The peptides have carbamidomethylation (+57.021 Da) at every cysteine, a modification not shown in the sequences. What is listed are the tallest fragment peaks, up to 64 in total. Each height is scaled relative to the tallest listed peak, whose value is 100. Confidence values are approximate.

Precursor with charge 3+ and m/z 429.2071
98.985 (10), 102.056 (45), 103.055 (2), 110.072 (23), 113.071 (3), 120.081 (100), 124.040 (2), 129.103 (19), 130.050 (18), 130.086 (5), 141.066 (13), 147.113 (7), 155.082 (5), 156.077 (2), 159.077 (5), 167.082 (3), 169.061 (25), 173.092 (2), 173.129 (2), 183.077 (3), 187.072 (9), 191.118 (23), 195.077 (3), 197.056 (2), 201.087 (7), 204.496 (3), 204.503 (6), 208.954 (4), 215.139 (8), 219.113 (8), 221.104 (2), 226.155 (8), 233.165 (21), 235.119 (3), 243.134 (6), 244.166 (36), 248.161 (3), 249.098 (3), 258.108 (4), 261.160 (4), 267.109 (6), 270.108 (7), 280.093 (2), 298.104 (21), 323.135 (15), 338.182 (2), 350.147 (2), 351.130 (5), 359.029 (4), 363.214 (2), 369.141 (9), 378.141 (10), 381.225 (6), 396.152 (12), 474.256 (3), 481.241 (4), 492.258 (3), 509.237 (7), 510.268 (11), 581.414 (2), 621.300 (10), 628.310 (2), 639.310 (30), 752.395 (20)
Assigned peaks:
y1 147.11
y2 244.17
y3 381.23
y3(2+) 191.12
y4 510.27
y5 639.31
y6 752.40
b2 187.07
y1-H2O 129.10
y1-NH3 130.09
y2-H2O 226.16
y3-H2O 363.21
y4-H2O 492.26
y5-H2O 621.30
b2-H2O 169.06
b3-H2O 298.10
b4-H2O 369.14
a1 102.06
a2 159.08
internal EA-CO 173.09
internal EA-H2O 183.08
internal EA 201.09
internal LE-CO 215.14
internal AF 219.11
internal FL-CO 233.17
internal HP 235.12
internal LE 243.13
internal EH-H2O 249.10
internal GEA 258.11
internal FL 261.16
internal EH 267.11
internal EEH-H2O 378.14
internal EEH 396.15
internal LEEH 509.24
imm(H) 110.07
imm(F) 120.08
Candidate peptides:
  EGEAFLEEHPK (firm)
PTMs: none
Intensity explained: 80%
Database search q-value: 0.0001

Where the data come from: The sample was digested using trypsin. Mass spectrometer: Q Exactive.